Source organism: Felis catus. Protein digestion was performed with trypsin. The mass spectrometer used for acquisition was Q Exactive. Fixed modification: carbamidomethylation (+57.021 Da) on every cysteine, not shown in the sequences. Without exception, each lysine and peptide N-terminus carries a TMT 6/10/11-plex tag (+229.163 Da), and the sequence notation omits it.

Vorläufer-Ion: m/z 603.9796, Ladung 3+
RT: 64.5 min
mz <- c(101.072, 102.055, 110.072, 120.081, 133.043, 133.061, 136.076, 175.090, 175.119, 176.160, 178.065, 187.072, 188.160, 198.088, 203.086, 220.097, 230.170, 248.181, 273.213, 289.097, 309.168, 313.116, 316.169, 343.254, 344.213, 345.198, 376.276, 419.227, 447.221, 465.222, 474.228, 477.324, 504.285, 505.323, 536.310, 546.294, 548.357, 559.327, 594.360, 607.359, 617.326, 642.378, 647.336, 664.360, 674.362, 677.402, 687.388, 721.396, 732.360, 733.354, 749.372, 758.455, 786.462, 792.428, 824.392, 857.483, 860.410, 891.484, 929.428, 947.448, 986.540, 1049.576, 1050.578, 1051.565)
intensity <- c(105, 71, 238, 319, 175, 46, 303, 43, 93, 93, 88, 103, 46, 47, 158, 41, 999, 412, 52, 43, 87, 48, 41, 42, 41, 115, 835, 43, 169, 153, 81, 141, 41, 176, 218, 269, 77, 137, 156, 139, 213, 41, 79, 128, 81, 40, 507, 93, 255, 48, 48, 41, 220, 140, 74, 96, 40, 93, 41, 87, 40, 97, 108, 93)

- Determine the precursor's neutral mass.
  That works out to 1808.917 Da: (m/z − 1.00728) × 3.

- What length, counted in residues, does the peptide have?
  12 amino acid residues.

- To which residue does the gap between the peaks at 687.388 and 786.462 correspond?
  Observed 99.074, residue mass 99.068, matched to valine (V).

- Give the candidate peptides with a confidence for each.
  LESAGVAECQCK
Match confidence: 99%

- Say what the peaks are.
  376.276 (y1 +K) | 536.310 (y2 +C) | 664.360 (y3 +Q) | 824.392 (y4 +C) | 343.254 (b1 +L) | 559.327 (b3 +ES) | 687.388 (b5 +AG) | 786.462 (b6 +V) | 857.483 (b7 +A) | 986.540 (b8 +E) | 647.336 (y3-17) | 101.072 (Q immonium) | 102.055 (E immonium) | 133.043 (C(cam) immonium) | 230.170 (whole tag)

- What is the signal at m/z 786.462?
  Ion: b6. m/z: 786.462. Corresponds to the first 6 residues (LESAGV), charge 1+.

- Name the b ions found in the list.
  b1, b3, b5, b6, b7 and b8.